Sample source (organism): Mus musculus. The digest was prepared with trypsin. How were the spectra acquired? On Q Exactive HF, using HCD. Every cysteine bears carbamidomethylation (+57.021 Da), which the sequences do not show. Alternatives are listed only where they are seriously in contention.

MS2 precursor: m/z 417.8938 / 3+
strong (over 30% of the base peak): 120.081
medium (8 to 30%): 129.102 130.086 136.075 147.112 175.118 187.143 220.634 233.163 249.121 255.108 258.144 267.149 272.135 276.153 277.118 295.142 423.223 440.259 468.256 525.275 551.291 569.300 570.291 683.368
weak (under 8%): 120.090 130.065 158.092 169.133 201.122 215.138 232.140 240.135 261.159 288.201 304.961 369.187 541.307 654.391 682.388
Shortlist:
1. DRPVTLFFEK - 0.99
Modifications: none
Chemical formula: C59H90N14O16
Share of listed intensity explained: 83%
Protein match: Unconventional myosin-IXa (Myo9a, Q8C170)
Species: Mus musculus
Neutral mass: 1250.660 Da
Fragment matches: imm(F) (120.081), y1-H2O (129.102), y1 (147.112), y4 (570.291), b5 (569.300), b5-H2O (551.291), b4 (468.256), y2-H2O (258.144), y3 (423.223), y1-NH3 (130.086), b2-NH3 (255.108), b2 (272.135), int FF-CO (267.149), int TL-CO (187.143), y2 (276.153), a4 (440.259), y5 (683.368), int FE (277.118), int FE-CO (249.121), int LF-CO (233.163), int FF (295.142), a5 (541.307), int LF (261.159), b3 (369.187), int TL (215.138), int VT (201.122), a6 (654.391), b6 (682.388)